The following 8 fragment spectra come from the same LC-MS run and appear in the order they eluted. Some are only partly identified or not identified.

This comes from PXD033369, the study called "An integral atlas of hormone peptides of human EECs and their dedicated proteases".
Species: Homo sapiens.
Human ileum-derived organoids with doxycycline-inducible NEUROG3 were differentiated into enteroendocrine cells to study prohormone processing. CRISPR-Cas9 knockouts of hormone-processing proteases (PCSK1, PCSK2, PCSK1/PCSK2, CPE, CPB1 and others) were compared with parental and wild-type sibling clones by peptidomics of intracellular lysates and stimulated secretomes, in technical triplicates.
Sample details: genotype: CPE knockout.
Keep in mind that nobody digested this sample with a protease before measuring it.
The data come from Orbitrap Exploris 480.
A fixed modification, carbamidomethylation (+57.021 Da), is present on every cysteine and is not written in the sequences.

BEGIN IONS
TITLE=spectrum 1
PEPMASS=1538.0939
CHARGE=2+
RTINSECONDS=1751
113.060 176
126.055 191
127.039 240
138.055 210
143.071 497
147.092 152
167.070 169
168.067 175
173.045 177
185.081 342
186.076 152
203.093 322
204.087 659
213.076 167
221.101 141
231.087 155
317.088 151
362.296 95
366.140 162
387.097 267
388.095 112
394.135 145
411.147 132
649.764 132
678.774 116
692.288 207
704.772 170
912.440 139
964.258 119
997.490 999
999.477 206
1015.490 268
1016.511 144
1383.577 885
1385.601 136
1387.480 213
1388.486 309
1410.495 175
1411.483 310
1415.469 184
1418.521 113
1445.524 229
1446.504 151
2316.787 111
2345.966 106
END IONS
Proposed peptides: unassigned

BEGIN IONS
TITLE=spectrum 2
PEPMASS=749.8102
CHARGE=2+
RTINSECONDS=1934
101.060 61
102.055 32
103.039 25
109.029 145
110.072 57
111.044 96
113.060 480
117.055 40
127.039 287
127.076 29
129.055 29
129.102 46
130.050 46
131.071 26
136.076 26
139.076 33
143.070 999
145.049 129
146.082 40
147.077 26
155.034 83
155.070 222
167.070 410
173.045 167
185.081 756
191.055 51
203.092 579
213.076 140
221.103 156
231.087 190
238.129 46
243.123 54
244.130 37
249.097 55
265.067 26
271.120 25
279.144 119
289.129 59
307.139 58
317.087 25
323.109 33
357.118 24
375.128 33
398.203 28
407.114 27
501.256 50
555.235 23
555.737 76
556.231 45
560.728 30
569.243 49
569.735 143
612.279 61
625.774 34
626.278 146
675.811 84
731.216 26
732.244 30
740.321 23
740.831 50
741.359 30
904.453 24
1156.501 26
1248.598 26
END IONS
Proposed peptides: unidentified

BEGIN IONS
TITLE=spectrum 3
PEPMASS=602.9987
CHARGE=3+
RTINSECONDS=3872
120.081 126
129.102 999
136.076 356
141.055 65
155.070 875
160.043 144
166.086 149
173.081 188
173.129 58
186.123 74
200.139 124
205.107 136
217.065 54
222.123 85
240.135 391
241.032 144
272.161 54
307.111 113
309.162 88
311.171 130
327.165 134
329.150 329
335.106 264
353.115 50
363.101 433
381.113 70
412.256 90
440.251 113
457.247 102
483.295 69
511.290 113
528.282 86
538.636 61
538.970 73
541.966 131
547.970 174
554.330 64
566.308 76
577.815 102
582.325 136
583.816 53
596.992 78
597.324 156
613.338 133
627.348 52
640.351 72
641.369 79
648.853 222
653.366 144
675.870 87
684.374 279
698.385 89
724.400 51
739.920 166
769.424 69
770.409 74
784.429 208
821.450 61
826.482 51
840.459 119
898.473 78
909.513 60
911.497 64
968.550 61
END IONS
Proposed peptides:
1. [Gln->pyro-Glu]-QKSLAAAAGKQELAKYF: confident
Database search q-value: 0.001; Organism: Homo sapiens
Assignments: 166.086 = y1, 329.150 = y2, 457.247 = y3, 528.282 = y4, 641.369 = y5, 770.409 = y6, 898.473 = y7, 577.815 = y10++, 613.338 = y11++, 648.853 = y12++, 684.374 = y13++, 784.429 = y15++, 240.135 = b2, 327.165 = b3, 440.251 = b4, 511.290 = b5, 582.325 = b6, 653.366 = b7, 724.400 = b8, 909.513 = b10, 583.816 = b12++, 640.351 = b13++, 675.870 = b14++, 739.920 = b15++, 821.450 = b16++, 222.123 = b2-H2O, 309.162 = b3-H2O, 412.256 = a4, 483.295 = a5, 554.330 = a6, 596.992 = prec-H2O+++, 597.324 = prec-NH3+++, 186.123 = GK internal, 200.139 = AK internal, 272.161 = SLA internal, 120.081 = F immonium, 136.076 = Y immonium

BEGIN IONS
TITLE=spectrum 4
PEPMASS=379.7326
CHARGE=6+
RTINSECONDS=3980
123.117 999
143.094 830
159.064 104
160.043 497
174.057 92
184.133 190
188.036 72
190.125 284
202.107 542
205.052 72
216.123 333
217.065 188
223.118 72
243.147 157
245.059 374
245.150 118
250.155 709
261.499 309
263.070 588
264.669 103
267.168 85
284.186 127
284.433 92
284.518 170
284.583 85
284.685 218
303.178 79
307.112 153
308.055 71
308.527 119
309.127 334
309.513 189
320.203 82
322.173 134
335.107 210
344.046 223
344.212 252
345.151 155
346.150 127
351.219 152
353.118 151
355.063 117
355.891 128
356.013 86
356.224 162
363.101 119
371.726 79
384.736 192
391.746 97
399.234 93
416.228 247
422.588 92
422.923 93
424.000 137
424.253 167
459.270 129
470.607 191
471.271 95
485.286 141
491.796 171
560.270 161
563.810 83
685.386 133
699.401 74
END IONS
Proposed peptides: unknown

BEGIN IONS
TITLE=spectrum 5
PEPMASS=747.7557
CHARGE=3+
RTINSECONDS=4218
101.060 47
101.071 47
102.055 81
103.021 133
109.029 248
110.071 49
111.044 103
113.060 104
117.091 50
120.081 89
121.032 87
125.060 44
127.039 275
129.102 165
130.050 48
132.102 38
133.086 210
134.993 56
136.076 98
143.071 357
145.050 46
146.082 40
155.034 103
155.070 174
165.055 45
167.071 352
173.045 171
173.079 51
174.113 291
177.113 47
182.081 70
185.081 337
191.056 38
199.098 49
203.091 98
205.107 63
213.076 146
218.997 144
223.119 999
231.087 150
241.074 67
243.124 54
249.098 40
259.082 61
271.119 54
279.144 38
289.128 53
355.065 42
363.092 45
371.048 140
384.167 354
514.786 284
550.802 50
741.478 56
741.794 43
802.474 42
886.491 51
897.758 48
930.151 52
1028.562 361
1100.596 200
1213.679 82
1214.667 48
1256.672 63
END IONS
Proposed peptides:
1. KTILSNQTVDIPENVDITLK: fairly confident
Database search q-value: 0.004; Organism: Homo sapiens
Assignments: 802.474 = y7, 1028.562 = y9, 514.786 = y9++, 1256.672 = y11, 886.491 = b8, 1100.596 = b10, 550.802 = b10++, 1213.679 = b11, 129.102 = y1-H2O, 101.071 = Q immonium, 102.055 = E immonium

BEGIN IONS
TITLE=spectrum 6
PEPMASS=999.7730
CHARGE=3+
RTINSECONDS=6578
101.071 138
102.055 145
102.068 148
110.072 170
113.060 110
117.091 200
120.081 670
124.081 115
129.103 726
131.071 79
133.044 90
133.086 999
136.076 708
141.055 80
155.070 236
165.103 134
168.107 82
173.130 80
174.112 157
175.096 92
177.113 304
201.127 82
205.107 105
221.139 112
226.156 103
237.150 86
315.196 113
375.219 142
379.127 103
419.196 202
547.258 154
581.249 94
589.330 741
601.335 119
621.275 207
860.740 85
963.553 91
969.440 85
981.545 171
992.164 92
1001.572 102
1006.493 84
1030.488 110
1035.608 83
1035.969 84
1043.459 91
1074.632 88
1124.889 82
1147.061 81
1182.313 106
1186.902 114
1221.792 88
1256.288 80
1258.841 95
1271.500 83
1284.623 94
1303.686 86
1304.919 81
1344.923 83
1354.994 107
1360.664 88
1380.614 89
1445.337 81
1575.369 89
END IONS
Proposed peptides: no reliable match

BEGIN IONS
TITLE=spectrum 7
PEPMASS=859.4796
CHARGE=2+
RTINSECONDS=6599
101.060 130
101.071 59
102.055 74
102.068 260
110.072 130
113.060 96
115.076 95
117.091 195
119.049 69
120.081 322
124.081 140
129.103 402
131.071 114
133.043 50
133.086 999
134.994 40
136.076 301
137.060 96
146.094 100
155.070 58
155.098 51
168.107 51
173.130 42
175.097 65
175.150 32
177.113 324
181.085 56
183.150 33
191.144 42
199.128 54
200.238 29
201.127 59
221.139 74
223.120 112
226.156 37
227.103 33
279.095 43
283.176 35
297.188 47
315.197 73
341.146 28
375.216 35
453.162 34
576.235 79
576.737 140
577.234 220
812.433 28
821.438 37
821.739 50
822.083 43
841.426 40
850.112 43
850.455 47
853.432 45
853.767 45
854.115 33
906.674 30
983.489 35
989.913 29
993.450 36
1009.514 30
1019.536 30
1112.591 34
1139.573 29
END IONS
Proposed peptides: not identified

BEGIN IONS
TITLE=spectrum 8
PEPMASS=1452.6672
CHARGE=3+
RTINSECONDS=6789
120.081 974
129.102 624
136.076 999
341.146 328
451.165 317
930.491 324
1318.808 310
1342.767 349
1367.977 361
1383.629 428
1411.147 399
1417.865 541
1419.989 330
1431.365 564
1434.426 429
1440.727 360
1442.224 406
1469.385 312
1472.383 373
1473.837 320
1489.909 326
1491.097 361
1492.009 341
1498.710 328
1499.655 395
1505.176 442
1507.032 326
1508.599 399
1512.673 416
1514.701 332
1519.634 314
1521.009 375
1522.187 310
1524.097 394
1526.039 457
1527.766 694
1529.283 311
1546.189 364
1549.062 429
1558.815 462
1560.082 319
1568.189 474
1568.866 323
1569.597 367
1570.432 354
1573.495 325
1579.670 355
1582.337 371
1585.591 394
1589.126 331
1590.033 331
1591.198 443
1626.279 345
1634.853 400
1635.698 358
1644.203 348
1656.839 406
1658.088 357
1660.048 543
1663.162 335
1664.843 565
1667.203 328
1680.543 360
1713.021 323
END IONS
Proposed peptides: none found